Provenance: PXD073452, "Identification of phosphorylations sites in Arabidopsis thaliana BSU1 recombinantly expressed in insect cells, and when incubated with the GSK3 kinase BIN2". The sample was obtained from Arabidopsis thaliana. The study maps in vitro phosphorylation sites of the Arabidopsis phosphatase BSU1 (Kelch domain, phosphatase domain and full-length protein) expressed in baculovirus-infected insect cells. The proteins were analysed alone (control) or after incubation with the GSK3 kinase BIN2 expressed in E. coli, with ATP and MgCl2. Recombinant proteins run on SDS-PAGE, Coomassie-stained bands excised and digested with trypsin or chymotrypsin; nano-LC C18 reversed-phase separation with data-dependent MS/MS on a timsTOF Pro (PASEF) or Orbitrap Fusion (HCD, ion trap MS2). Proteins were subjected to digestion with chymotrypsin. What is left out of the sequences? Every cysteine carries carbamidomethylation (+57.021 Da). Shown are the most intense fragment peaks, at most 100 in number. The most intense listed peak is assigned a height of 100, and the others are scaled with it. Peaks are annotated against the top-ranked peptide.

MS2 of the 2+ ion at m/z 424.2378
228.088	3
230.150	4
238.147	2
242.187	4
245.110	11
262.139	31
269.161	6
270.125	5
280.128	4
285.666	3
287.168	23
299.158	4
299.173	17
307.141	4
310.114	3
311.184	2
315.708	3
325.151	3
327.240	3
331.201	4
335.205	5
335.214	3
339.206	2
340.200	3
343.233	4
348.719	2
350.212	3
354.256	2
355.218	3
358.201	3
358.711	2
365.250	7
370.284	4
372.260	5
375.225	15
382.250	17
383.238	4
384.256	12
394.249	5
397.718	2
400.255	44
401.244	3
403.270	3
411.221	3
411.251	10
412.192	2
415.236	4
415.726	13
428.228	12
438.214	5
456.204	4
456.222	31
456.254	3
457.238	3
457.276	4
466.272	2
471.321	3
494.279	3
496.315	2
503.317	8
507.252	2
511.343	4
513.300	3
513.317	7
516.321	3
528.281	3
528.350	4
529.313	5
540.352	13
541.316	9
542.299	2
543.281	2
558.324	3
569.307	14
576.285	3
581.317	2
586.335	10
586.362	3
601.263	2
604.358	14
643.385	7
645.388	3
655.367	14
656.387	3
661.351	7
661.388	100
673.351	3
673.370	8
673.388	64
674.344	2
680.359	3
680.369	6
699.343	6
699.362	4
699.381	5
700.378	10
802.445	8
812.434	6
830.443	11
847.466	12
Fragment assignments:
262.139	y2
375.225	y3
503.317	y4
604.358	y5
661.388	y6
331.201	y6^2+
586.335	b5
245.110	y2-17
358.201	y3-17
586.362	y5-18
643.385	y6-18
456.222	b4-17
569.307	b5-17
348.719	b6-18^2+
415.236	p-18^2+
415.726	p-17^2+
847.466	p
343.233	internal TKI
370.284	internal KIK
400.255	internal GTKI
What it could be:
1. WGTKIKD (almost certain)
Theoretical neutral mass: 846.4600 Da; Mass error: +1.3 ppm; Matched intensity: 42%; Cleavages seen: 5 of 6; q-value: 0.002; Protein: Chymotrypsinogen A (P00766); Measured neutral mass: 846.461 Da; Termini: one end was not made by the enzyme; Residues whose order the peaks leave open: K6-D7